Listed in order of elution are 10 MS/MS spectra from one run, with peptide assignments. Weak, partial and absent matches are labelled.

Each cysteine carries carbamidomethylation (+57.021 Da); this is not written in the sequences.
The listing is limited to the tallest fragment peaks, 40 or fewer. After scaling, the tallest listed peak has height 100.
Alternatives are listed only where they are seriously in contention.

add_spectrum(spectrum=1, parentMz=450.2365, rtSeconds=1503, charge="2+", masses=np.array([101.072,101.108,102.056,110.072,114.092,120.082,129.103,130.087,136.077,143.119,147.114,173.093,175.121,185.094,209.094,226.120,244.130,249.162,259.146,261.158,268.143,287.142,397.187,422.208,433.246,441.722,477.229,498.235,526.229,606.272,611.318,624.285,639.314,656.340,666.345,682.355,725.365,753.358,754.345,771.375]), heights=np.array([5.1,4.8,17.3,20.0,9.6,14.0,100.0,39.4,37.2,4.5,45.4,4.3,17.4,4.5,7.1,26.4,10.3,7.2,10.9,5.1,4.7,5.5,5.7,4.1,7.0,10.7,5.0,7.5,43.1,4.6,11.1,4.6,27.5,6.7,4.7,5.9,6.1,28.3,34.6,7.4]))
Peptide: [Gln->pyro-Glu]-QREELNK [85%] or something unlisted [15%]
Labelled peaks: 101.072 imm Q, 101.108 imm K, 102.056 imm E, 129.103 y1-H2O, 130.087 y1-NH3, 147.114 y1, 244.130 y2-NH3, 261.158 y2, 268.143 b2, 397.187 b3, 441.722 prec-NH3++, 498.235 a4, 526.229 b4, 611.318 a5, 639.314 b5, 725.365 a6, 753.358 b6

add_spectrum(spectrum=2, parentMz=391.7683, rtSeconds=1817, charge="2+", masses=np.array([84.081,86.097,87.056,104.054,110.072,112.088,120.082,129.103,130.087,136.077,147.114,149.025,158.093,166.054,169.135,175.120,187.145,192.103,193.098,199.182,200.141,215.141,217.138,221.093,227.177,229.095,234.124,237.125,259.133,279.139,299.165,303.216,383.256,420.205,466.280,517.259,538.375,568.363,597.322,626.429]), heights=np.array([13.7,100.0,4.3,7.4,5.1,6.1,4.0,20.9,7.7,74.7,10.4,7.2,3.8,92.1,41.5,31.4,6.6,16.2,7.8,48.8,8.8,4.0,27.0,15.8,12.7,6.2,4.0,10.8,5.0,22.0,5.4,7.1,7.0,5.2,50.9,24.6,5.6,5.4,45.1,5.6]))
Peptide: no peptide assigned

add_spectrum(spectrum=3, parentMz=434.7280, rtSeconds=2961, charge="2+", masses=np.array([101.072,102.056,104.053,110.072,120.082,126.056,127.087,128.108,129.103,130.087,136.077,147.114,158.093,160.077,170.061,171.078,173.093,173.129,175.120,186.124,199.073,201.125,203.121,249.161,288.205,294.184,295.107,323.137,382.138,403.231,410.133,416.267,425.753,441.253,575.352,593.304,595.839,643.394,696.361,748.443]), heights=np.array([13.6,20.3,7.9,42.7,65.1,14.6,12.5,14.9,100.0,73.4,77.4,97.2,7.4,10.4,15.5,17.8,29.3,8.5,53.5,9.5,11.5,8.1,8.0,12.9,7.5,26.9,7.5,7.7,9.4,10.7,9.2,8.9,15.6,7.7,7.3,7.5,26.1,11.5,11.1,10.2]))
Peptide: no peptide assigned

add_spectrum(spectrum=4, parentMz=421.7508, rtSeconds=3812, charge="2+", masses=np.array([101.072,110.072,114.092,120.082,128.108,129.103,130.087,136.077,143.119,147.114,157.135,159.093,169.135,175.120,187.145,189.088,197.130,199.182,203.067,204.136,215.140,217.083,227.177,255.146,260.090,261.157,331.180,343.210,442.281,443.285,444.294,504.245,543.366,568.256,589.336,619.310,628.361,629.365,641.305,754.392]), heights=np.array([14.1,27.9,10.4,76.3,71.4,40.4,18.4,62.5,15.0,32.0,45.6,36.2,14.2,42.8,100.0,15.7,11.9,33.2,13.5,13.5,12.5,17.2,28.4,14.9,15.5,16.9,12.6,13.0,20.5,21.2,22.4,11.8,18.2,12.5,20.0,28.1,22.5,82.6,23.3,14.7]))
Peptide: TIWVAPR [75%] or something unlisted [25%]
Labelled peaks: 159.093 imm W, 175.120 y1, 187.145 a2, 197.130 b2-H2O, 215.140 b2, 255.146 y2-NH3, 343.210 y3, 442.281 y4, 628.361 y5

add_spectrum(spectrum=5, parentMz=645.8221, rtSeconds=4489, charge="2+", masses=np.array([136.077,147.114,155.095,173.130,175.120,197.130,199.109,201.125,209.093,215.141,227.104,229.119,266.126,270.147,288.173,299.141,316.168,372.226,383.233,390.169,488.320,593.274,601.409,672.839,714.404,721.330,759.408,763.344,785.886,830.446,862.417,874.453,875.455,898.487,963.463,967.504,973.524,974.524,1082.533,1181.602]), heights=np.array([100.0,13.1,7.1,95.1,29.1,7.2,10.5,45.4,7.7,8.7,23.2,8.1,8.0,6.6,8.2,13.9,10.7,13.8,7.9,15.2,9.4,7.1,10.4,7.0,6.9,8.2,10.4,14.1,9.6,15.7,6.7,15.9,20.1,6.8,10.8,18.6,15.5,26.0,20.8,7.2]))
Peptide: EVVTVGEWTDR [85%] or something unlisted [15%]
Labelled peaks: 175.120 y1, 201.125 a2, 229.119 b2, 763.344 y6, 862.417 y7, 963.463 y8
Apparently also in the isolation window: TVYPEYVDHADVQLER (3+, m/z 645.32): 759.408 y6, 830.446 y7, 967.504 y8, 1082.533 y9, 1181.602 y10

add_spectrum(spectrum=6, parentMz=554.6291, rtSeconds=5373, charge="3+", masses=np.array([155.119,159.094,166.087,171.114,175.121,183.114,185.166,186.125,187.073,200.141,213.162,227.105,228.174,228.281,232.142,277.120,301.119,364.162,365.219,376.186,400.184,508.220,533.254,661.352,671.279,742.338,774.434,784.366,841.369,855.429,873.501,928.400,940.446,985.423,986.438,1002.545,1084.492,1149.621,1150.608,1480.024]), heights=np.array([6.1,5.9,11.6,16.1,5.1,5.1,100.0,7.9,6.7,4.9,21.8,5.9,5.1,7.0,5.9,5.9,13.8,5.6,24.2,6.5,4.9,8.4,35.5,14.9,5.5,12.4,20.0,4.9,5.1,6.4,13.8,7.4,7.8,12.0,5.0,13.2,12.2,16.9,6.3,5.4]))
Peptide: IGENVFEVIKPCTR [99%]
Labelled peaks: 171.114 b2, 175.121 y1, 301.119 int GEN, 376.186 int VFE, 400.184 int GENV, 533.254 y4, 661.352 y5, 774.434 y6, 873.501 y7, 1002.545 y8, 1149.621 y9

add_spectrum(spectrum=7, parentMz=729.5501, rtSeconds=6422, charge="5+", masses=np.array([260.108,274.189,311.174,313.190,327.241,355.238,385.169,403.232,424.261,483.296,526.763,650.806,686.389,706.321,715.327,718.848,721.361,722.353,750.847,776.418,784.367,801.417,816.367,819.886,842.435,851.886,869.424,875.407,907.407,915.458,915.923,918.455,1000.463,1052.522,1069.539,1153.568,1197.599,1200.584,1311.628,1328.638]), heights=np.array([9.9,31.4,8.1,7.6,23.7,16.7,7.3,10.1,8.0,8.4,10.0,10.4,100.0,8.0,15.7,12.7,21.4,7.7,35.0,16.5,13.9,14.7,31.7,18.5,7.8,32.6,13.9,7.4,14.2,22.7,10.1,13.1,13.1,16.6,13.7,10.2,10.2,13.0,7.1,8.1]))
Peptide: VAAIQSIFISHPTGEMMQAMAEM[Oxidation]THNDPSVEVR [98%]
Labelled peaks: 260.108 int MQ, 274.189 y2, 313.190 int AIQ, 327.241 a4, 355.238 b4, 403.232 y3, 483.296 b5, 526.763 y9++, 650.806 y11++, 686.389 y6, 706.321 y12-H2O++, 715.327 y12++, 718.848 y13-CH4SO++, 750.847 y13++, 776.418 b15++, 784.367 y14-CH4SO++, 801.417 y7, 816.367 y14++, 819.886 y15-CH4SO++, 851.886 y15++, 907.407 y16-NH3++, 915.458 y8, 915.923 y16++, 1052.522 y9, 1153.568 y10

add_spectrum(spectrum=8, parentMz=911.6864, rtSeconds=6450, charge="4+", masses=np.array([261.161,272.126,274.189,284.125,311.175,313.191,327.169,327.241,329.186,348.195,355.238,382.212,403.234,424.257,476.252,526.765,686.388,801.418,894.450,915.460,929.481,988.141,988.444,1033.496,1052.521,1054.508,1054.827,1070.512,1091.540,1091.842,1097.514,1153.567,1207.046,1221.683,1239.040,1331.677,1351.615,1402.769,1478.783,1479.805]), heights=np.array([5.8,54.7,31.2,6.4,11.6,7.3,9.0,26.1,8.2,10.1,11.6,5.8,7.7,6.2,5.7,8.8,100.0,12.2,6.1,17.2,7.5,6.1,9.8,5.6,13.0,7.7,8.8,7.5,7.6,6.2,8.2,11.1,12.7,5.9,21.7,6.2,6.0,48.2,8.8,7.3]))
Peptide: VAAIQSIFISHPTGEMMQAM[Oxidation]AEMTHNDPSVEVR [30%] or VAAIQSIFISHPTGEMM[Oxidation]QAMAEMTHNDPSVEVR [20%] or VAAIQSIFISHPTGEM[Oxidation]MQAMAEMTHNDPSVEVR [20%] or VAAIQSIFISHPTGEMMQAMAEM[Oxidation]THNDPSVEVR [15%]
Labelled peaks for the leading candidate: 261.161 int IF, 274.189 y2, 311.175 int IQS-H2O, 313.191 int AIQ, 327.241 a4, 329.186 int IQS, 348.195 int SIF, 355.238 b4, 403.234 y3, 476.252 int QSIF, 526.765 y9++, 686.388 y6, 801.418 y7, 915.460 y8, 1052.521 y9, 1153.567 y10, 1207.046 y22-CH4SO++, 1239.040 y22++

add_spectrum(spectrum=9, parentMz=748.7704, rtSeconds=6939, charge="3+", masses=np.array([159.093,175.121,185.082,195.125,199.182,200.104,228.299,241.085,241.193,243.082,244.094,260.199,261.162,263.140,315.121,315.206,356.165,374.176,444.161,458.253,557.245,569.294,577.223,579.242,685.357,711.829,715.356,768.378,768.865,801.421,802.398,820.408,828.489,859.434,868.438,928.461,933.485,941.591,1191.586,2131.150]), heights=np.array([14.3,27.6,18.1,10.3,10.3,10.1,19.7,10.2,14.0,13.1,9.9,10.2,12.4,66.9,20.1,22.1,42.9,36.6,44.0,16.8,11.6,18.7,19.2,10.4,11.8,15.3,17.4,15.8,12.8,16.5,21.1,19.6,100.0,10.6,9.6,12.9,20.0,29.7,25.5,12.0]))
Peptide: not identified

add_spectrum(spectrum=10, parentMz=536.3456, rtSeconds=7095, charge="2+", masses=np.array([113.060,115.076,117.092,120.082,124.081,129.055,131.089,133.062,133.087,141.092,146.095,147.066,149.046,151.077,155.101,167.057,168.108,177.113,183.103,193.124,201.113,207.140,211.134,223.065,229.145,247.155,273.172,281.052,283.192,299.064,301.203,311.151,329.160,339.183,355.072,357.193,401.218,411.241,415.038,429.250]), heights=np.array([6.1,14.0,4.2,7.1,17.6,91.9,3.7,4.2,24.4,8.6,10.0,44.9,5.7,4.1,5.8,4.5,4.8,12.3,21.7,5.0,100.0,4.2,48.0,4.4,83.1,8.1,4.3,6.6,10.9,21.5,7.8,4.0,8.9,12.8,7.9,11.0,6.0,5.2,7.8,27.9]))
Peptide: no peptide assigned

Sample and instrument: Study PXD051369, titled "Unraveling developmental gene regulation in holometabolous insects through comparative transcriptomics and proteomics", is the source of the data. The sample under study is from Bombyx mori. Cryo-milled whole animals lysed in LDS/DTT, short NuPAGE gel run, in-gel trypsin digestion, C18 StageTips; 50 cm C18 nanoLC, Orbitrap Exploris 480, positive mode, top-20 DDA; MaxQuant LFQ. Proteins were digested with trypsin. For these measurements the instrument was Orbitrap Exploris 480 and fragmentation was done by HCD.